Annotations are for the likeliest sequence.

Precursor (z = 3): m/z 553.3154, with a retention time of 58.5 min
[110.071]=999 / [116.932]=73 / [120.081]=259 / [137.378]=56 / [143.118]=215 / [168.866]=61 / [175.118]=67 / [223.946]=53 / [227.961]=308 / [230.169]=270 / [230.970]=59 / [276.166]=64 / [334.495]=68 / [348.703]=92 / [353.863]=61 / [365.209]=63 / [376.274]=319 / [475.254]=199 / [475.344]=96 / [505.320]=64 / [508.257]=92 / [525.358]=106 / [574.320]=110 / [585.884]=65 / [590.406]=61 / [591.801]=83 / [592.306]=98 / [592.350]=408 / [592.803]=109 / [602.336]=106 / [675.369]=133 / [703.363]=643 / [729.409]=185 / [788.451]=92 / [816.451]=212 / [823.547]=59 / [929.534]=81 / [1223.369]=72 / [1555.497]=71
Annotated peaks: 376.274 y1 | 505.320 y2 | 592.350 y3 | 729.409 y4 | 365.209 y4^2 | 475.254 b2 | 574.320 b3 | 703.363 b4 | 816.451 b5 | 929.534 b6 | 675.369 a4 | 788.451 a5 | 110.071 immonium H | 230.169 intact tag
Rank 1: (tmt)-MNVEILHSEK(tmt)
Confidence: secure
Molecular formula: C67[13C]8H126N16[15N]2O21S
Precursor error: -1.9 ppm
Backbone bonds with an ion: 8 of 9
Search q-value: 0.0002
Protein: Eukaryotic translation initiation factor 3 subunit J (eIF3j, Q7K550)
Species: Drosophila melanogaster
Precursor neutral mass: 1656.924 Da

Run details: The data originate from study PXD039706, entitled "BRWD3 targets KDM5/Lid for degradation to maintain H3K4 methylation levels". The sample comes from Drosophila melanogaster. Protein cleavage by trypsin. Acquired on Orbitrap Fusion with HCD.